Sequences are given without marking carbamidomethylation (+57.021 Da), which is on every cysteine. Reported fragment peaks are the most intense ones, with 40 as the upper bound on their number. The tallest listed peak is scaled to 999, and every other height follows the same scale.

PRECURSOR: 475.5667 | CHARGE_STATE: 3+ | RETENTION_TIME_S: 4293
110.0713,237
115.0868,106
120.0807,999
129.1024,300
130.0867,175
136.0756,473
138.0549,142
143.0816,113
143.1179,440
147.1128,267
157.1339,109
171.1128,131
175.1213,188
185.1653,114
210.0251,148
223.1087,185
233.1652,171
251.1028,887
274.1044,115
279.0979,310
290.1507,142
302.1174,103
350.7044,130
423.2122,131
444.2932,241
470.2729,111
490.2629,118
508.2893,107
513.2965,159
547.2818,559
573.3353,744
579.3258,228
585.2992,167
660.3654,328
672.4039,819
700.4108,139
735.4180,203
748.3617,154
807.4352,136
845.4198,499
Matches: {"IAM(+15.99)TFPYDSHVK": "very likely, 90%"}
PTMs: oxidation on M3 | Theoretical neutral mass: 1423.6806 Da | Precursor error: -1.6 ppm | Explained intensity: 33% | Bonds covered: 5 of 11 | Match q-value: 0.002 | Taxon: Saccharomyces cerevisiae | Residues whose order the peaks leave open: I1-F5, S9-V11
Assigned peaks: {"y1 +K": 147.11, "y4 +SHV": 470.27, "y5 +D": 585.30, "y6 +Y": 748.36, "y7 +P": 845.42, "y7++": 423.21, "y1-H2O": 129.10, "y1-NH3": 130.09, "a2": 157.13, "imm H": 110.07, "imm F": 120.08, "imm Y": 136.08}

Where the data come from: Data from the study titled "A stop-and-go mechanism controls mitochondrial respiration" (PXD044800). This one is from Saccharomyces cerevisiae. Conditions of this sample: material: mitochondria. The digestion used trypsin. The experiment used Orbitrap Exploris 480 as its mass spectrometer.